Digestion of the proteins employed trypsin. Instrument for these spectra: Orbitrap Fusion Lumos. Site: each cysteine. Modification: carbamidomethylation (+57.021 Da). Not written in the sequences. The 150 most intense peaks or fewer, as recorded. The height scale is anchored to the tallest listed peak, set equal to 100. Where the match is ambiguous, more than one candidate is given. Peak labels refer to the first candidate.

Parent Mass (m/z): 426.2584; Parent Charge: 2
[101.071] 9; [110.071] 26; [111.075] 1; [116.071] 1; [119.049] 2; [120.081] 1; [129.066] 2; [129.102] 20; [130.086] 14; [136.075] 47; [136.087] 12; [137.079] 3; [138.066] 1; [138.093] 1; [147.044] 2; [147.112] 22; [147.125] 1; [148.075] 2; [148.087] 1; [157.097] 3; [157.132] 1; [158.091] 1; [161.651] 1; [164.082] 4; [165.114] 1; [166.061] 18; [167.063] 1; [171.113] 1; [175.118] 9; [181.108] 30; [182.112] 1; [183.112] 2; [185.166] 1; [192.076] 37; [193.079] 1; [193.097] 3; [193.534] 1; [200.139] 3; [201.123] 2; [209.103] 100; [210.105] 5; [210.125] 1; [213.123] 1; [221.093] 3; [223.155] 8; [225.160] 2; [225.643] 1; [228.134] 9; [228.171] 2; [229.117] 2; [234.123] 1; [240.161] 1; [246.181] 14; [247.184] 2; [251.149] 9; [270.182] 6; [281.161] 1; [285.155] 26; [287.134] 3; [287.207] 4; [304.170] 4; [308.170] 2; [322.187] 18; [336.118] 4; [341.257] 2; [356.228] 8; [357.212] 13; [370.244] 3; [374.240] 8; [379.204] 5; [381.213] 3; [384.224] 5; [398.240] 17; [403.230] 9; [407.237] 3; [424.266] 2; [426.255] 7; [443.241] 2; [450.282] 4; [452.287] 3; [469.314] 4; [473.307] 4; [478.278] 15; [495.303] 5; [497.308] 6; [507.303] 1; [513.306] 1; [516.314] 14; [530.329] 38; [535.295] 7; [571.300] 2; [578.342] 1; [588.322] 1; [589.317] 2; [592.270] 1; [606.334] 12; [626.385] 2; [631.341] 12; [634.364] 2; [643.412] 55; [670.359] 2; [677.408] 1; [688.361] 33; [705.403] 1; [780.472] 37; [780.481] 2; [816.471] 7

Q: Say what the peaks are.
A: 147.112 = y1 +K | 246.181 = y2 +V | 374.240 = y3 +Q | 473.307 = y4 +V | 251.149 = b2 +IH | 379.204 = b3 +Q | 478.278 = b4 +V | 606.334 = b5 +Q | 705.403 = b6 +V | 129.102 = y1-H2O | 130.086 = y1-NH3 | 228.171 = y2-H2O | 356.228 = y3-H2O | 357.212 = y3-NH3 | 588.322 = b5-H2O | 223.155 = a2 | 450.282 = a4 | 578.342 = a5 | 677.408 = a6 | 426.255 = precursor²⁺ | 101.071 = imm Q | 110.071 = imm H | 111.075 = imm H iso1 | 247.184 = y2 iso1

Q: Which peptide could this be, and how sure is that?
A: IHQVQVK, 95%
Apparently also in the isolation window: YGDIVER (2+), giving 175.118 = y1 | 221.093 = b2 | 336.118 = b3 | 403.230 = y3 | 516.314 = y4 | 631.341 = y5 | 688.361 = y6